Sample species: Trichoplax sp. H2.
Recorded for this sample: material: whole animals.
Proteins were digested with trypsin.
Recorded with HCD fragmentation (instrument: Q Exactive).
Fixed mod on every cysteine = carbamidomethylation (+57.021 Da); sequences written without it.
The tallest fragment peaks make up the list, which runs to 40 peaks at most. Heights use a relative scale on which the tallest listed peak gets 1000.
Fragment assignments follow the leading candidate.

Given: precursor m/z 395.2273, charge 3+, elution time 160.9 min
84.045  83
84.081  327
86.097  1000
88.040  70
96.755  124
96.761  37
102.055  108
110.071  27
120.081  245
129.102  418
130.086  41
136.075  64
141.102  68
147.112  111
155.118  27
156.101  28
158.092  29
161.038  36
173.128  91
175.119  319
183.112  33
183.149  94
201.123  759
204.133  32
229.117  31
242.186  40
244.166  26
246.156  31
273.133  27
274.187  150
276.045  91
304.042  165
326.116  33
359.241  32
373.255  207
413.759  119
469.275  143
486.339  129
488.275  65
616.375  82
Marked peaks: immonium E-H2O = 84.05; immonium K-NH3 = 84.08; immonium L/I = 86.10; a1+ = 88.04; immonium E = 102.06; y1-NH3+ = 158.09; y1+ = 175.12; a2+ = 201.12; b2+ = 229.12; int(LK) = 242.19; y2+ = 246.16; y3+ = 359.24; y7++ = 413.76; y8-H2O++ = 469.28; y4+ = 488.28; y5+ = 616.38
ID: DIEPLKELAR [99%]
Mods: none
Molecular formula: C52H90N14O17
Monoisotopic mass: 1182.6608 Da
Share of listed intensity explained: 58%
Backbone bonds with an ion: 7 of 9
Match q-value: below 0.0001
Protein match: Cohesin subunit SA-3 (TRIADDRAFT_55216, B3RUA7)
Location: 890-899
Precursor neutral mass: 1182.660 Da